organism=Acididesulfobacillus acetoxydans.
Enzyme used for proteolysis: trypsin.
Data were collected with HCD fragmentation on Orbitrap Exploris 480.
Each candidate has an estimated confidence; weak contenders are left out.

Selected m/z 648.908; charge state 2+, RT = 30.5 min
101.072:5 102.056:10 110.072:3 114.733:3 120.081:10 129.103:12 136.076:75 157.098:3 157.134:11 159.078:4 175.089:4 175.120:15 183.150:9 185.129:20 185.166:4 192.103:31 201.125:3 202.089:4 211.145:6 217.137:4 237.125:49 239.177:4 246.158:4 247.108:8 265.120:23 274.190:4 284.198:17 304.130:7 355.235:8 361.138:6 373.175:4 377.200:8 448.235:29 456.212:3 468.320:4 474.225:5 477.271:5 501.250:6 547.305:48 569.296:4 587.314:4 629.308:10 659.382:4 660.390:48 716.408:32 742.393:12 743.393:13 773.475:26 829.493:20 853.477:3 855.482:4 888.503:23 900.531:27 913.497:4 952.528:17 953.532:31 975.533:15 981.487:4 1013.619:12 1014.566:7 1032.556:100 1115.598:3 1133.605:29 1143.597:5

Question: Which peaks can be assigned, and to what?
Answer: 175.120 (y1) | 659.382 (y6) | 716.408 (y7) | 829.493 (y8) | 900.531 (y9) | 1013.619 (y10) | 185.129 (b2) | 284.198 (b3) | 468.320 (b5) | 157.134 (a2)

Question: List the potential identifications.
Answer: LAVIAIGGNSLIR
Estimated probability: 0.99
Apparently also in the isolation window: YTGSDLLVAMAR [z=2] - 246.158 (y2) | 265.120 (b2) | 377.200 (y3) | 448.235 (y4) | 547.305 (y5) | 660.390 (y6) | 773.475 (y7) | 888.503 (y8) | 975.533 (y9) | 1032.556 (y10) | 1133.605 (y11)